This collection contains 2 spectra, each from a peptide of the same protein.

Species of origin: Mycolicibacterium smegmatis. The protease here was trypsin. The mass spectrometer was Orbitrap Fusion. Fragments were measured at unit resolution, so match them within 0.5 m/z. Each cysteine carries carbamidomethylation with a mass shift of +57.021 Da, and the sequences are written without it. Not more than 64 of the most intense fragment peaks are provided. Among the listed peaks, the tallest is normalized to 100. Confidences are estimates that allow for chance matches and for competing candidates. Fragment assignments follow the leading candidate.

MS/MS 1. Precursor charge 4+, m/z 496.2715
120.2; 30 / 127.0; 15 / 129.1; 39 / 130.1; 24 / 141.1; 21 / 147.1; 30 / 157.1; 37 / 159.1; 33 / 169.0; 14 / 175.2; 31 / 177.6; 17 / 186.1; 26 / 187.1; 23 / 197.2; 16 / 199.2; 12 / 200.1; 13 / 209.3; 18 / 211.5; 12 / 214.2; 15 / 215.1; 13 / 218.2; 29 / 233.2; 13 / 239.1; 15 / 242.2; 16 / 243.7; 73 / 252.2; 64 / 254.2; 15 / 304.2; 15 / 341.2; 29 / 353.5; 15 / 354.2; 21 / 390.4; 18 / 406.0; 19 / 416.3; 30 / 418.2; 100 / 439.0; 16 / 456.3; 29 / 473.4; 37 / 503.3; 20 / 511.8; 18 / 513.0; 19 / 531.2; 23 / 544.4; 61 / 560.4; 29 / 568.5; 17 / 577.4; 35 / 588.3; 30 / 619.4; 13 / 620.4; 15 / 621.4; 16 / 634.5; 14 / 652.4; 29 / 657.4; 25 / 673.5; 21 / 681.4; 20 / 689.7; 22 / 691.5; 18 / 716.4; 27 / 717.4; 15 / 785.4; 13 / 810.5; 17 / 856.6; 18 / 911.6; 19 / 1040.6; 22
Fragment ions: 129.1 a1 or y1-H2O, 147.1 y1, 159.1 immonium W, 200.1 y2-H2O, 218.2 y2, 252.2 y4++, 304.2 b2, 406.0 y7++, 418.2 b3, 456.3 y8++, 503.3 y4, 531.2 b4, 560.4 y5, 577.4 y10++, 588.3 b5, 673.5 y6, 716.4 b6, 717.4 b6 isotope, 810.5 y7, 911.6 y8, 1040.6 y9
Assignment: RM[+15.9949]NIGQILETHLGWVAK
ID confidence: secure
Next best: none found

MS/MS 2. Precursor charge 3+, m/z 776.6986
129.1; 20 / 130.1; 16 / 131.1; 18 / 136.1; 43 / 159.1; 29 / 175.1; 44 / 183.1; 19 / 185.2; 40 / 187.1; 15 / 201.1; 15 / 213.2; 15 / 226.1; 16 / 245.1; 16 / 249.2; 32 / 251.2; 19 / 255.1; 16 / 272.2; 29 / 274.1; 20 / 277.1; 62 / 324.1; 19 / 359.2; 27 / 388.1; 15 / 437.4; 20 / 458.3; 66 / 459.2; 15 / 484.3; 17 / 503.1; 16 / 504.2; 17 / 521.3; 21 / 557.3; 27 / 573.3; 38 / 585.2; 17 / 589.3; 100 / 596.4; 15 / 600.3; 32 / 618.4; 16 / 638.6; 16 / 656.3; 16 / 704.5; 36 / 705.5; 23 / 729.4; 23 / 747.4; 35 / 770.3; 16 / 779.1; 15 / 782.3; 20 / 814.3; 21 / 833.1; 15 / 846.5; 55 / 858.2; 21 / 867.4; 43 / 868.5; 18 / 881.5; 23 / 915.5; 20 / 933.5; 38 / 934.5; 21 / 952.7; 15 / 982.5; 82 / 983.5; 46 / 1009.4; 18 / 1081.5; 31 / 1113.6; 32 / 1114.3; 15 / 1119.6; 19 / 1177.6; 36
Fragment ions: 136.1 immonium Y, 175.1 y1, 187.1 b4++, 226.1 b3-NH3, 272.2 y2, 359.2 y3, 458.3 y4, 459.2 y4 isotope, 573.3 y5, 596.4 y10-H2O++, 600.3 b6, 704.5 y6, 729.4 b7-H2O, 747.4 b7, 782.3 y14-H2O++, 846.5 b8, 867.4 y7, 868.5 y7 isotope, 915.5 b9-H2O, 933.5 b9, 934.5 b9 isotope, 982.5 y8, 983.5 y8 isotope, 1081.5 y9, 1119.6 b11
Assignment: KGGEVEFVSADQVDYMDVSPR
ID confidence: secure
Next best: none found

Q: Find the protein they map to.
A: DNA-directed RNA polymerase subunit beta (rpoB, P60281).

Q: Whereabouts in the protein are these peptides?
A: KGGEVEFVSADQVDYMDVSPR (555-575), RMNIGQILETHLGWVAK (916-932).

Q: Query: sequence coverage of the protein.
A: Coverage: 38 of 1169 residues, 3%.